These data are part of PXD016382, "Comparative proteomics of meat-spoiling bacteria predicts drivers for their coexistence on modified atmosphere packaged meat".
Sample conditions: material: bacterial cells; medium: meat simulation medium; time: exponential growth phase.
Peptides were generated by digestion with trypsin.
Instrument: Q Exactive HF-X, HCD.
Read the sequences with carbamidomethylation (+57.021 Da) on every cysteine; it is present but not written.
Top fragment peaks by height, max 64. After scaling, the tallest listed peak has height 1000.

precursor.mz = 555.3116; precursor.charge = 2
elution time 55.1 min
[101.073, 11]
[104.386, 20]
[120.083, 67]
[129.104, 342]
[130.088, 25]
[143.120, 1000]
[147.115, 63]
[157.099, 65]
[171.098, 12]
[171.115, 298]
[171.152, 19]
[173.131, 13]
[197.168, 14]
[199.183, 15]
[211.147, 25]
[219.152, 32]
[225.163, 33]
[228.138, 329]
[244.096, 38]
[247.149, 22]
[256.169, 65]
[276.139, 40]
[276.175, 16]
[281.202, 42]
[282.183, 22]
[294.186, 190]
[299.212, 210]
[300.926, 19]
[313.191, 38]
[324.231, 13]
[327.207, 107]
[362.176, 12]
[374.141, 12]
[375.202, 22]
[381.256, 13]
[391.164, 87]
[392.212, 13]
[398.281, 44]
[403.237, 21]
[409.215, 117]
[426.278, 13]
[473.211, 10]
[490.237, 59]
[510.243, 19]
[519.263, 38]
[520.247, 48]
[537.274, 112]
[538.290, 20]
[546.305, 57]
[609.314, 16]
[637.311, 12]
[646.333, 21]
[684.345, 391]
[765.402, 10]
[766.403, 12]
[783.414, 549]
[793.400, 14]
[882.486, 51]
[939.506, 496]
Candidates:
1) GIGVVFQDFK (confident)
Modified residues: none; Elemental formula: C53H80N12O14; Theoretical neutral mass: 1108.5917 Da; Precursor mass error: +15.3 ppm; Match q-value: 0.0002; Protein: Cell division ATP-binding protein FtsE (ftsE, A0A1D2LB10); Measured neutral mass: 1108.609 Da; Stretches of unproven order: G1-I2
Assigned peaks: 143.12 -> a2, 783.41 -> y6, 939.51 -> y8, 684.35 -> y5, 129.10 -> y1-H2O, 228.14 -> b3, 171.12 -> b2, 299.21 -> a4, 294.19 -> y2, 409.22 -> y3, 537.27 -> y4, 327.21 -> b4, 391.16 -> int. FQD, 120.08 -> imm F, 157.10 -> int. GV, 256.17 -> int. GVV, 147.12 -> y1, 490.24 -> int. VFQD, 546.31 -> precursor-H2O^2, 882.49 -> y7, 520.25 -> y4-NH3, 398.28 -> a5, 276.14 -> int. FQ, 244.10 -> int. QD, 519.26 -> y4-H2O, 219.15 -> int. VF-CO, 130.09 -> y1-NH3, 247.15 -> int. VF, 403.24 -> int. GVVF, 276.18 -> y2-H2O, 392.21 -> y6^2, 426.28 -> b5, 101.07 -> imm Q, 765.40 -> y6-H2O